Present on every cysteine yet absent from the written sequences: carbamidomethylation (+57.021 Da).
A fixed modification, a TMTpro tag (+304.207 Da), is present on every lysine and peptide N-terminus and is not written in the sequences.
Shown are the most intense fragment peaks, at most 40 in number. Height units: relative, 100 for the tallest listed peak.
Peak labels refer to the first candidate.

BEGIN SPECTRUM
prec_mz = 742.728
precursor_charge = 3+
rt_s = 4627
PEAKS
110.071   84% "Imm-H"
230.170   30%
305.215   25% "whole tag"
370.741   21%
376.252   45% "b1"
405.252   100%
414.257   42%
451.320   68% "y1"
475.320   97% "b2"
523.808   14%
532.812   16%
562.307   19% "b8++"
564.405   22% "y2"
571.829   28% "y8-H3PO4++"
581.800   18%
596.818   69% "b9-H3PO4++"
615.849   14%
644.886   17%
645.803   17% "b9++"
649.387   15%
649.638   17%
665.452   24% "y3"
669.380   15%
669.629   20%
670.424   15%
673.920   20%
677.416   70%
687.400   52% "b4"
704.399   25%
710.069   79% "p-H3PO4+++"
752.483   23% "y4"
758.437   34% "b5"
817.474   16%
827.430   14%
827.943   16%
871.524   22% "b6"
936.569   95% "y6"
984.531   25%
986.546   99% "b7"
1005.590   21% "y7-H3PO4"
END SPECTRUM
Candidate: AVPDALDHS(ph)PSSTLK (confidence 99%)
Modified residues: phosphorylation on S9
Elemental formula: C82[13C]14H159N20[15N]4O33P
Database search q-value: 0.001
Organism: Mus musculus
Specificity: one end was not made by the enzyme
Order taken from the database: P3-D4, P10-S11

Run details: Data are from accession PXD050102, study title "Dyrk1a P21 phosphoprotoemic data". The analysed material came from Mus musculus. Proteolytic enzyme: trypsin. Instrument and fragmentation method: Orbitrap Fusion, HCD.